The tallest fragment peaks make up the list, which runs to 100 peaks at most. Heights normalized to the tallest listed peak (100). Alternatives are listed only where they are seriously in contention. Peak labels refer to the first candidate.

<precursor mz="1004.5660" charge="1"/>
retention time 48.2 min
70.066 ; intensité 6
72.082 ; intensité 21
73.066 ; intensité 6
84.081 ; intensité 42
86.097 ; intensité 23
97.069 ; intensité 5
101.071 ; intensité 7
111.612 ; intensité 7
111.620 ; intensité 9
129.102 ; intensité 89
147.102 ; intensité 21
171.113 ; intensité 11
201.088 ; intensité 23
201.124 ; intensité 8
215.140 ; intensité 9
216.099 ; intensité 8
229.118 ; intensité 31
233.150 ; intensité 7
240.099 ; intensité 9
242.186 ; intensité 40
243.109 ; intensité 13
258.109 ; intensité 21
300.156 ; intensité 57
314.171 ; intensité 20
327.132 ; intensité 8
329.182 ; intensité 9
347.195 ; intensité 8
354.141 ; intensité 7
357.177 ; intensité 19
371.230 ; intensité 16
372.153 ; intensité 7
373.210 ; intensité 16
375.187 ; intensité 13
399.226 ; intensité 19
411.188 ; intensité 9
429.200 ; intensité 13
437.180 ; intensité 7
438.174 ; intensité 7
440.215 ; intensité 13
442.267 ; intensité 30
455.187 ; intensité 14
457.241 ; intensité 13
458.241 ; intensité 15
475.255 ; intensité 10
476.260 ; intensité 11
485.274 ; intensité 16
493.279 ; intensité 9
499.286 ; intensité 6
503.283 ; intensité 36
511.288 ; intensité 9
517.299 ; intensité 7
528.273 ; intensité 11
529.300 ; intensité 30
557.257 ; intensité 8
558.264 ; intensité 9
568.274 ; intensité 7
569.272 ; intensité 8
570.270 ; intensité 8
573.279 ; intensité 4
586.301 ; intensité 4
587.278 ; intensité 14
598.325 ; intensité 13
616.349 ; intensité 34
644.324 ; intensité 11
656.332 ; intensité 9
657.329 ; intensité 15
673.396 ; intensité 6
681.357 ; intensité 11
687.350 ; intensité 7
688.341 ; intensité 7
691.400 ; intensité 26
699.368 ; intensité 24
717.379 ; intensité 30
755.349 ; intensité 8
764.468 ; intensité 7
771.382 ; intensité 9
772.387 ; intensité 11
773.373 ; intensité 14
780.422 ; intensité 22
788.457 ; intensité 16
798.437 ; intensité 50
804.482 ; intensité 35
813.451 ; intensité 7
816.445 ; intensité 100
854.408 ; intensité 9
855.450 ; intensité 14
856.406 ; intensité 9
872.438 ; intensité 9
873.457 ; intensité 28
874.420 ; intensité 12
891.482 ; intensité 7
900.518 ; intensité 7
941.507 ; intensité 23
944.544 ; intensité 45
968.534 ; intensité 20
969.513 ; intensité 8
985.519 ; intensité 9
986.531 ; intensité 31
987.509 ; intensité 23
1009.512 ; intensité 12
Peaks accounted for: imm(V) 72.082 | imm(K-NH3) 84.081 | imm(L/I) 86.097 | y2-H2O 171.113 | b2 201.088 | b3 314.171 | y4-H2O 371.230 | internal SSTV 375.187 | b4 442.267 | b5-H2O 511.288 | b5 529.300 | b6-H2O 598.325 | y7-H2O 673.396 | y7 691.400 | b7-H2O 699.368 | b7 717.379 | a8 788.457 | b8-H2O 798.437 | y8 804.482 | b8 816.445 | b9-H2O 855.450
Interpretation: AELKSSTVGL
Posterior probability: 99%
Other candidates: none
PTMs: none
Monoisotopic mass: 1003.5550 Da
Bonds covered: 6 of 9

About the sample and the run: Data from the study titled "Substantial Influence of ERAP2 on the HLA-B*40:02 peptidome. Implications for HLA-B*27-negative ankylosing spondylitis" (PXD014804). Sample from Homo sapiens. Experimental condition: strain: HMy2.C1R transfected with HLA-B*40:02; material: B lymphoblastoid cells; extract: HLA class I-bound peptides (W6/32 immunoaffinity, acid elution). The analysis was done without digesting the sample with a protease. Tandem mass spectra were obtained on Q Exactive by means of HCD fragmentation.